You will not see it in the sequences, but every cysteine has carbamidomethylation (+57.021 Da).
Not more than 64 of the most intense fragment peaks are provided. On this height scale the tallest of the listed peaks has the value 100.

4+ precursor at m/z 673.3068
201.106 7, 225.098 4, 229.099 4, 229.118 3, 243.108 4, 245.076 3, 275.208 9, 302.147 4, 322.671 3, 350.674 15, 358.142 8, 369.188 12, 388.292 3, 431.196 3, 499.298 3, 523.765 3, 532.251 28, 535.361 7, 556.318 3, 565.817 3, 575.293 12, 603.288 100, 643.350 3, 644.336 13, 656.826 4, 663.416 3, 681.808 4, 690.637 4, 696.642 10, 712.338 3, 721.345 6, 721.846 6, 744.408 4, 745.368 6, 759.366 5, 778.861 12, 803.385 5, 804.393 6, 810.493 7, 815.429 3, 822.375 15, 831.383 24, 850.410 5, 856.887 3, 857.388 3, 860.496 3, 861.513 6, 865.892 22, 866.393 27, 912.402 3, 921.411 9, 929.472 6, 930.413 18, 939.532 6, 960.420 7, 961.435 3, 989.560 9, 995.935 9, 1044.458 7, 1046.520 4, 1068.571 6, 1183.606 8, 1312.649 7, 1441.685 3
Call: RPDYAPMESSDEEDEEFQFIKK
Match confidence: very strong
Formula: C117H172N28O43S | Share of listed intensity explained: 79% | Protein: Microfibrillar-associated protein 1 (MFAP1, P55081) | Residues: 44-65 | Order not shown by the fragments: R1-D3
Peak annotations: 201.106 internal PM-CO | 229.099 internal PM | 245.076 internal DE | 275.208 y2 | 302.147 b5(2+) | 350.674 b6(2+) | 358.142 internal PME | 369.188 b3 | 388.292 y3 | 532.251 b4 | 535.361 y4 | 575.293 a5 | 603.288 b5 | 656.826 y10(2+) | 663.416 y5 | 696.642 y17(3+) | 712.338 y11-H2O(2+) | 721.345 y11(2+) | 721.846 y11(2+)+i | 778.861 y12(2+) | 803.385 a7 | 810.493 y6 | 822.375 y13(2+) | 831.383 b7 | 856.887 y14-H2O(2+) | 857.388 y14-H2O(2+)+i | 865.892 y14(2+) | 866.393 y14(2+)+i | 921.411 y15-H2O(2+) | 930.413 y15(2+) | 939.532 y7 | 960.420 b8 | 995.935 y16(2+) | 1044.458 y17(2+) | 1068.571 y8 | 1183.606 y9 | 1312.649 y10 | 1441.685 y11

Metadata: Sample origin: Homo sapiens. Recorded for this sample: strain: HEK293T; material: cells. The digestion used trypsin. Ion dissociation was performed by HCD.